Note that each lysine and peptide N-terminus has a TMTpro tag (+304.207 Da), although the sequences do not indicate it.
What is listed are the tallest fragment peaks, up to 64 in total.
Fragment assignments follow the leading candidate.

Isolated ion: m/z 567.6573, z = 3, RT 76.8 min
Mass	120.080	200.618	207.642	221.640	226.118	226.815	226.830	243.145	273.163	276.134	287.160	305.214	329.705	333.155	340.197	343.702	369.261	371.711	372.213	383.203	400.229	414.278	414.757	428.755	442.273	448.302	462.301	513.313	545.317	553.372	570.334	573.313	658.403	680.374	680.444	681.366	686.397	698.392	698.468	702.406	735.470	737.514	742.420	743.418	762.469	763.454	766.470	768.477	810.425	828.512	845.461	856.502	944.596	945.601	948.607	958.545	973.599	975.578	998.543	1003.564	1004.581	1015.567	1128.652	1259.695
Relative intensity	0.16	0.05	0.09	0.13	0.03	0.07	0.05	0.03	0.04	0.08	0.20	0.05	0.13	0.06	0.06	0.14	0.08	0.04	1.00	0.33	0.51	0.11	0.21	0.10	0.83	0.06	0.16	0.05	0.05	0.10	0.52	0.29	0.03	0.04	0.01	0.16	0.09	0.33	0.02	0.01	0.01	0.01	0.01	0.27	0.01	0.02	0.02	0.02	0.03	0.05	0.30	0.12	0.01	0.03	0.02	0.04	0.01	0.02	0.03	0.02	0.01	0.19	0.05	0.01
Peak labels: 120.08: imm F; 200.62: y4^2; 221.64: b1^2; 226.12: internal PGA; 276.13: internal FQ; 287.16: b2^2; 305.21: whole tag; 333.16: internal FQG; 343.70: b3^2; 372.21: b4^2; 383.20: y4-NH3; 400.23: y4; 414.28: a1; 428.76: b5^2; 442.27: b1; 513.31: y5; 545.32: a2; 570.33: y6; 573.31: b2; 658.40: a3; 681.37: y7-NH3; 686.40: b3; 698.39: y7; 743.42: b4; 828.51: a5; 845.46: y8; 856.50: b5; 958.55: y9; 975.58: a6; 998.54: y10-NH3; 1003.56: b6; 1015.57: y10; 1128.65: y11; 1259.70: y12
Best match: HMLGLFQGIPGAR, probability 99%
Chemical formula: C71[13C]7H126N20[15N]2O18S; Error: -0.9 ppm; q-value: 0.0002; Measured neutral mass: 1699.950 Da; Residues whose order the peaks leave open: P10-R13

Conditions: Proteins were subjected to digestion with trypsin. What were the spectra measured on? Orbitrap Fusion Lumos.